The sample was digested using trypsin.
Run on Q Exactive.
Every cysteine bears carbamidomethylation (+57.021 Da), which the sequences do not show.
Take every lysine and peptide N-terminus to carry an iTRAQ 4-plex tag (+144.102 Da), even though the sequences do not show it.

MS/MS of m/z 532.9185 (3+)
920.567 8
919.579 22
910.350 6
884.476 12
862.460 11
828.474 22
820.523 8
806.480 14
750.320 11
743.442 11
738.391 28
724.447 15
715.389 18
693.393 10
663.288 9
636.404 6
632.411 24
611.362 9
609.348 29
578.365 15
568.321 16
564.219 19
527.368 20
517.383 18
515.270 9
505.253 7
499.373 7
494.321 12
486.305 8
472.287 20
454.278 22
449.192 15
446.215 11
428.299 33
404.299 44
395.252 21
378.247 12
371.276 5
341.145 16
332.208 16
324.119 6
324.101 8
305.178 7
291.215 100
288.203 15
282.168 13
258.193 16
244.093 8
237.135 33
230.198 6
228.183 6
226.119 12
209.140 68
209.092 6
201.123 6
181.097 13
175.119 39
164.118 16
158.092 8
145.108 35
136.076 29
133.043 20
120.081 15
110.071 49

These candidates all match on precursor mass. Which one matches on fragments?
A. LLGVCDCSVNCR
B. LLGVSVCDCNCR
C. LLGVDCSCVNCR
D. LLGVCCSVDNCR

D, which is LLGVCCSVDNCR.

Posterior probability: 99%
Peaks accounted for: 133.043 Imm-C(cam) | 145.108 whole tag | 158.092 y1-NH3 | 175.119 y1 | 230.198 a1 | 258.193 b1 | 371.276 b2 | 428.299 b3 | 449.192 y3 | 499.373 a4 | 527.368 b4 | 564.219 y4 | 663.288 y5 | 750.320 y6 | 910.350 y7